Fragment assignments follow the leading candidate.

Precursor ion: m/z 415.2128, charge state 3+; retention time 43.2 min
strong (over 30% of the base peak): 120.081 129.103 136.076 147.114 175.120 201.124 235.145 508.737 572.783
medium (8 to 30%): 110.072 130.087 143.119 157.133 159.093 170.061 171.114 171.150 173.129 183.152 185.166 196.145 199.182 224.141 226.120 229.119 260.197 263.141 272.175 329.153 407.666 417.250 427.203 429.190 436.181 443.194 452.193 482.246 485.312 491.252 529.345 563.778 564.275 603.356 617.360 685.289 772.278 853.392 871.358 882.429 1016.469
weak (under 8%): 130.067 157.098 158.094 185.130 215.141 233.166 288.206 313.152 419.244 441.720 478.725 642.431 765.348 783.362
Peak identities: 147.11 y1, 260.20 y2, 783.36 y7, 882.43 y8, 441.72 y8++, 491.25 y9++, 572.78 y10++, 263.14 b2, 685.29 b6, 871.36 b8, 129.10 y1-H2O, 130.09 y1-NH3, 765.35 y7-H2O, 482.25 y9-H2O++, 563.78 y10-H2O++, 564.28 y10-NH3++, 235.15 a2, 136.08 Imm-Y
Candidates, best first:
1) VYVVGEEGILK + a calcium ion in place of two protons (+37.947 Da) (site open) (0.90)

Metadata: Proteins were digested with trypsin. Fragmentation technique: HCD.